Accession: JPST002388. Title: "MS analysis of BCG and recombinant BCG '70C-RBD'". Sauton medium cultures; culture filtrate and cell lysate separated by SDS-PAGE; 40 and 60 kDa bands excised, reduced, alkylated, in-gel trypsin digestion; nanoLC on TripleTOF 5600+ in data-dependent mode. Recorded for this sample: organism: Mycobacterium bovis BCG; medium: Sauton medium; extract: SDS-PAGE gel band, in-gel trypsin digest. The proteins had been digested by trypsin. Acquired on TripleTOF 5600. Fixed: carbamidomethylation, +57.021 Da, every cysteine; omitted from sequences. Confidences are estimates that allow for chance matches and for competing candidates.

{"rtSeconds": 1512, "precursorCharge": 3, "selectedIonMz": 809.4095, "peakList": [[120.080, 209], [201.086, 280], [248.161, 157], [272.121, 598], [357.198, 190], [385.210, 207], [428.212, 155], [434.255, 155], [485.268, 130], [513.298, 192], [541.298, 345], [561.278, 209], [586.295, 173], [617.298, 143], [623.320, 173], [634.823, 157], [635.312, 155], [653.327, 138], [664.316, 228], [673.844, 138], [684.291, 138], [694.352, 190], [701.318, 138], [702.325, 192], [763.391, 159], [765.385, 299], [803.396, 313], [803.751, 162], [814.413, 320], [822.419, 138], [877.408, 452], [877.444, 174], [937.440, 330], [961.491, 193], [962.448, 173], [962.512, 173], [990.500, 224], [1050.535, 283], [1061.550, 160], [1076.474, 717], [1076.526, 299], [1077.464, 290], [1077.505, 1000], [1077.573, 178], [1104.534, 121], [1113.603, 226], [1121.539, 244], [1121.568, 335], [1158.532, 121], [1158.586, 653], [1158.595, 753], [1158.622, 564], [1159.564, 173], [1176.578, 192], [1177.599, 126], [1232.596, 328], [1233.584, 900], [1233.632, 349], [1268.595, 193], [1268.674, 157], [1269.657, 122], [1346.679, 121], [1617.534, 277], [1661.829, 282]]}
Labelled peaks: 120.080 is F immonium, 248.161 is y2, 434.255 is y4, 623.320 is b5, 653.327 is y12^2, 664.316 is y6, 694.352 is b6, 763.391 is y7, 765.385 is b7, 803.396 is p-H2O^3, 803.751 is p-NH3^3, 822.419 is b8, 877.408 is y8, 937.440 is b9, 990.500 is y9, 1050.535 is b10, 1061.550 is y10, 1104.534 is b11-NH3, 1121.568 is b11, 1158.595 is y11, 1268.595 is b12, 1661.829 is y16
Best candidate: LYQFAAAGDLAFPAINVN[Deamidated]DSVTK
Probability correct: 95%
Modified residues: deamidation on N18
Explained intensity: 32%
Cleavages seen: 15 of 22
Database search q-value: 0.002
Observed mass: 2425.207 Da